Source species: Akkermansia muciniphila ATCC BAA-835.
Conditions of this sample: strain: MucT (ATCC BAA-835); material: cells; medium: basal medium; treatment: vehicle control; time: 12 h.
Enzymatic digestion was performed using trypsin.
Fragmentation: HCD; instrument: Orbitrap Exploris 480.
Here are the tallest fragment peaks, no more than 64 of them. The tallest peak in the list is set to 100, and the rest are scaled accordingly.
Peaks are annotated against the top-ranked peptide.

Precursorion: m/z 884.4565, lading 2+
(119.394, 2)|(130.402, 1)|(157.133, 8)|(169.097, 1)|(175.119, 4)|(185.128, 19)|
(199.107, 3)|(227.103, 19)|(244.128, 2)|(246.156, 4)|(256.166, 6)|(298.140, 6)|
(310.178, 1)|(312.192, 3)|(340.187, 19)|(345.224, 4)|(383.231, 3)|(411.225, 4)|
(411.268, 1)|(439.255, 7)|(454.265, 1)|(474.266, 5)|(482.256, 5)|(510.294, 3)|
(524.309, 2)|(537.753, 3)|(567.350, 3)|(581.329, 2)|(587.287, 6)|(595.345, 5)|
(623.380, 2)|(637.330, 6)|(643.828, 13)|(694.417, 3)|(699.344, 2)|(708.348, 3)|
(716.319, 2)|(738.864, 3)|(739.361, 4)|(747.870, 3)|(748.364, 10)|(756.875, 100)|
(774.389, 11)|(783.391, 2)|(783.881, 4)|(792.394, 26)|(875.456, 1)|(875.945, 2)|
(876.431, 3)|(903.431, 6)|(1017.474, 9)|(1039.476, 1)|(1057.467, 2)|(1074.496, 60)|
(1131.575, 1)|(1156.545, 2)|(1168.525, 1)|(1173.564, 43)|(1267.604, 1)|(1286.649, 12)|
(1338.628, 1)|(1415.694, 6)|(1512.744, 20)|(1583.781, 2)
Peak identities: 756.875 -> y13 2+, 1074.496 -> y9, 1173.564 -> y10, 792.394 -> y14 2+, 1512.744 -> y13, 227.103 -> int. PE, 340.187 -> int. PEI, 185.128 -> b2, 643.828 -> y11 2+, 1286.649 -> y11, 774.389 -> y6, 748.364 -> y13-NH3 2+, 1017.474 -> y8, 157.133 -> a2, 439.255 -> int. PEIV, 587.287 -> y10 2+, 637.330 -> y5, 298.140 -> int. APE, 903.431 -> y7, 256.166 -> b3, 1415.694 -> y12, 482.256 -> b5, 595.345 -> b6, 474.266 -> y4, 345.224 -> y3, 411.225 -> int. LAPE, 175.119 -> y1, 246.156 -> y2, 783.881 -> y14-NH3 2+, 708.348 -> y12 2+, 747.870 -> y13-H2O 2+, 537.753 -> y9 2+, 199.107 -> int. PE-CO, 567.350 -> a6, 694.417 -> b7, 1583.781 -> y14, 875.945 -> parent-NH3 2+, 1057.467 -> y9-NH3, 1156.545 -> y10-NH3, 699.344 -> y12-H2O 2+, 783.391 -> y14-H2O 2+, 1131.575 -> b11, 169.097 -> int. AP, 875.456 -> parent-H2O 2+, 454.265 -> a5
Peptide call: ALAPEIVGNEHYEVAR [secure]
Modified residues: none
Theoretical neutral mass: 1766.8951 Da
Precursor error: +1.9 ppm
Share of listed intensity explained: 93%
Neutral mass: 1766.898 Da